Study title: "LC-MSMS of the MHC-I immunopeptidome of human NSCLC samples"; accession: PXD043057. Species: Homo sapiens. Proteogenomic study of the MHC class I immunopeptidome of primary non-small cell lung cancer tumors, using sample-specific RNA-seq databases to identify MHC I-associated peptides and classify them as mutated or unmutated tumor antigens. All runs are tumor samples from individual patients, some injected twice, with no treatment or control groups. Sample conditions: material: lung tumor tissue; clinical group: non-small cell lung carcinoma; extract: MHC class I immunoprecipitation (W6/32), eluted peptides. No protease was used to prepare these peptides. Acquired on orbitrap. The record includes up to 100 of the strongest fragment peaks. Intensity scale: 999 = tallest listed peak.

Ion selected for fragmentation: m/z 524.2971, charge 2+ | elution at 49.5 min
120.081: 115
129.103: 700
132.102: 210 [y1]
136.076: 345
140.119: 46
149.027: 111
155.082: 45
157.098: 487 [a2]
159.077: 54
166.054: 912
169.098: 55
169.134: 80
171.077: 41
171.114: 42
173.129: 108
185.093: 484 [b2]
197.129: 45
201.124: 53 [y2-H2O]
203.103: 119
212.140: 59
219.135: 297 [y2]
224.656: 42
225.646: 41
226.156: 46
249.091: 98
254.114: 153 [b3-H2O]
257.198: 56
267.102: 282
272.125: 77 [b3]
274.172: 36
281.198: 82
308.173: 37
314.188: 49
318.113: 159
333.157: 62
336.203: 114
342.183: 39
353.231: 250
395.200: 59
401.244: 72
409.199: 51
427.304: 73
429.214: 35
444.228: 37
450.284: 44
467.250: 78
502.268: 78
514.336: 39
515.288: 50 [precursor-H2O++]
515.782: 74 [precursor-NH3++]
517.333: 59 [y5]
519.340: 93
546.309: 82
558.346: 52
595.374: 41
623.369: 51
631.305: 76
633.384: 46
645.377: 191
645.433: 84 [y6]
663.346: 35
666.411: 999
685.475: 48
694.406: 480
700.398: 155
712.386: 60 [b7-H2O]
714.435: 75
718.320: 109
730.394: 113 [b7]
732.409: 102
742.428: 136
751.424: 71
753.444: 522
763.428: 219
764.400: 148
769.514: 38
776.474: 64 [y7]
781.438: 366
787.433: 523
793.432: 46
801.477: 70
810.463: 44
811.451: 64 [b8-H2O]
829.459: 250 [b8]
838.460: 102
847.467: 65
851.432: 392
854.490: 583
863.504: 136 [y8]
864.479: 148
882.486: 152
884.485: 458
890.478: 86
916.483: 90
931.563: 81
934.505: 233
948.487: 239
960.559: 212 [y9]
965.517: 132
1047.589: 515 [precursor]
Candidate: SPSMKKAVSL - 0.99
PTMs: none
Chemical formula: C45H82N12O14S
Theoretical neutral mass: 1046.5794 Da
Intensity explained: 22%
Bond coverage: 8 of 9
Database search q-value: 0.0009
Protein match: COMM domain-containing protein 10 (COMMD10, Q9Y6G5)
Protein positions: 12-21
Precursor neutral mass: 1046.580 Da